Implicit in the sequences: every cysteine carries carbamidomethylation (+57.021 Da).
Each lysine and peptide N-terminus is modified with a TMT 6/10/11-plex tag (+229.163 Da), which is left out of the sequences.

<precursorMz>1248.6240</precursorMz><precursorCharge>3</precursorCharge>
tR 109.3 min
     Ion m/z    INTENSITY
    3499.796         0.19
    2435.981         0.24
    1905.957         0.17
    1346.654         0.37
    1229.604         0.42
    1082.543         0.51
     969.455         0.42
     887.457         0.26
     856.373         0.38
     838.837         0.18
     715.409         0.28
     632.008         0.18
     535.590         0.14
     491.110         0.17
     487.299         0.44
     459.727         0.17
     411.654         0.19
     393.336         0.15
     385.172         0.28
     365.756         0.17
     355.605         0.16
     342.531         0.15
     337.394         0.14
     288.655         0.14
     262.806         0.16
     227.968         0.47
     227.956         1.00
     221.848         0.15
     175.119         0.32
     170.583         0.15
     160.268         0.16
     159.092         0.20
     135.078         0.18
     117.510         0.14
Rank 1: TSYDCILFPTADGWLTIVDTTEQGDLDQALR
Reliability: fairly high
Mods: only the fixed ones; Chemical formula: C162[13C]4H256N39[15N]O56S; Monoisotopic mass: 3742.8239 Da; Precursor error: +7.0 ppm; Intensity explained: 44%; Cleavages seen: 9 of 30; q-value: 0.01; Protein: Tripeptidyl-peptidase 2 (TppII, Q9V6K1); Protein positions: 290-320; Organism: Drosophila melanogaster; Residues whose order the peaks leave open: T1-C5, P9-D19, T20-Q23, G24-D25, L26-D27, Q28-L30
Explained peaks:
| m/z | ion |
|---|---|
| 159.09 | immonium W |
| 175.12 | y1 |
| 385.17 | internal PTAD |
| 487.30 | y4 |
| 715.41 | y6 |
| 856.37 | b5 |
| 887.46 | y8 |
| 969.46 | b6 |
| 1082.54 | b7 |
| 1229.60 | b8 |
| 1346.65 | y12 |

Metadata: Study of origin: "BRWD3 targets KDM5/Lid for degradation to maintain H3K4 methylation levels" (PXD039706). The sample derives from Drosophila melanogaster. Sample conditions: material: embryos; time: 18-24 h after egg laying; extract: anti-HA immunoprecipitation; mixed conditions: BRWD3-HA IP and Oregon-R control IP, 3 replicates each. Cleavage enzyme: trypsin. Peptides were fragmented with HCD and the spectra were recorded on Orbitrap Fusion.